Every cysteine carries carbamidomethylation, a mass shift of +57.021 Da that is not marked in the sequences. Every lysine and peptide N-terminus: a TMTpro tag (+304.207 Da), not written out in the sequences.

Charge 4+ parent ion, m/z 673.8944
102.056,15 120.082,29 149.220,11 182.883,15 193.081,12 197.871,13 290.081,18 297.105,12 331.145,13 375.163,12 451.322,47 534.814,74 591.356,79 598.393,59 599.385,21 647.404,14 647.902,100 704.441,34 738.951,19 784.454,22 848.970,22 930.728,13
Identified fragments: b6++ (647.90), b5++ (591.36), b4++ (534.81), y2+ (598.39), y1+ (451.32), b7++ (704.44), imm. F (120.08), b8++ (784.45), b9++ (848.97), internal CE (290.08), imm. E (102.06)
Likeliest peptide: TKDDIIICEIGEVFK, very strong
Chemical formula: C103[13C]21H205N21[15N]6O35S | Cleavages seen: 8 of 14 | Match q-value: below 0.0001 | Organism: Mus musculus | Neutral mass: 2691.548 Da | Stretches of unproven order: T1-D4, I10-V13

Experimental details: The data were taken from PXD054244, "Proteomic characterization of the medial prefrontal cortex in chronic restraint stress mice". Species sampled: Mus musculus. The digestion used trypsin. The experiment used Orbitrap Fusion Lumos as its mass spectrometer.